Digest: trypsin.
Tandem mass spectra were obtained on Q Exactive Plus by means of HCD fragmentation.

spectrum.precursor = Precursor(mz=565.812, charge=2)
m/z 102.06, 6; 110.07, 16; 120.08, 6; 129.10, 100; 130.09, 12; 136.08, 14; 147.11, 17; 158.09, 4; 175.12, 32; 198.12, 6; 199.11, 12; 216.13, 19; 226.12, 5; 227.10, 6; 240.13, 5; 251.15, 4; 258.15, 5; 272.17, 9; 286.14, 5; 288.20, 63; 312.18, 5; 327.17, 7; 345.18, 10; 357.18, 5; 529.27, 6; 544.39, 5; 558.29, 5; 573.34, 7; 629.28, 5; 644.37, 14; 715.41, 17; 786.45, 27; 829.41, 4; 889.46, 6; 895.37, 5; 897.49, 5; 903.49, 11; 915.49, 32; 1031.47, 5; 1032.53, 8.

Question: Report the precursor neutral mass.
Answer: Evaluating 2 × (m/z − 1.00728) gives 1129.609 Da.

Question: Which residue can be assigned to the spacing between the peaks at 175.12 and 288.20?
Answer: It works out to 113.08, which fits leucine or isoleucine (L/I) (residue mass 113.08).

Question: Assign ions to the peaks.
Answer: 102.06 is imm(E) | 158.09 is y1-NH3 | 175.12 is y1 | 198.12 is b2-H2O | 199.11 is b2-NH3 | 216.13 is b2 | 240.13 is int. KE-H2O | 258.15 is int. KE | 286.14 is int. AVD | 288.20 is y2 | 327.17 is b3-H2O | 345.18 is b3 | 357.18 is int. AAVD | 558.29 is b6 | 573.34 is y5 | 644.37 is y6 | 715.41 is y7 | 786.45 is y8 | 915.49 is y9

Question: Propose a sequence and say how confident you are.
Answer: SKEAAAAVDIR
Posterior probability: 99%

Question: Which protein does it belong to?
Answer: Disco-interacting protein 2 homolog A (DIP2A, Q14689), residues 1111 to 1121.

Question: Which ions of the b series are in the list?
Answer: b2, b3 and b6.

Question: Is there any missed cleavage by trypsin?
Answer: It contains 1, located after K2.

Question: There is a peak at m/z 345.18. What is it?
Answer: The peak at m/z 345.18 belongs to b3, i.e. the first 3 residues (SKE), charge 1+.